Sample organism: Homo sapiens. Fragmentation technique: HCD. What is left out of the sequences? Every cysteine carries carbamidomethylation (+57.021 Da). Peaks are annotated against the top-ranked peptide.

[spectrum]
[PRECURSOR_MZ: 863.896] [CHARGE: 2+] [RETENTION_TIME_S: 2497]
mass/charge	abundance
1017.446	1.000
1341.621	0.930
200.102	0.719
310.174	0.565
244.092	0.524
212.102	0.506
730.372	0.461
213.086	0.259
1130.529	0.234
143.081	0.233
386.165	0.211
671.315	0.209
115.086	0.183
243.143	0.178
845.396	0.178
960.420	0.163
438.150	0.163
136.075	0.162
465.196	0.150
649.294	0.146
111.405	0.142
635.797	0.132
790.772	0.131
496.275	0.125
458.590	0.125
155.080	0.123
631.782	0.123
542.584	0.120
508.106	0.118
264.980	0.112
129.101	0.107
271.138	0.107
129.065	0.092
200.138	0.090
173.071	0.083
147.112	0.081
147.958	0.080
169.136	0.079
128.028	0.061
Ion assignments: a2 at 115.086, internal-AG at 129.065, y1-H2O at 129.101, immonium Y at 136.075, b2 at 143.081, y1 at 147.112, b3 at 200.102, internal-PN at 212.102, internal-DP at 213.086, a4 at 243.143, internal-GAD at 244.092, b4 at 271.138, y2 at 310.174, b5 at 386.165, y4 at 496.275, y12++ at 671.315, y6 at 730.372, y7 at 845.396, y8 at 960.420, y9 at 1017.446, y10 at 1130.529, y12 at 1341.621
Putative peptide: AAGADPNLGDDFSSVYK (99%)
Mods: none | Chemical formula: C75H111N19O28 | From protein: Mitochondrial disaggregase (CLPB, Q9H078) | Protein's organism: Homo sapiens | Measured neutral mass: 1725.777 Da | Residues the ladder does not order: P6-N7, F12-S13, S14-V15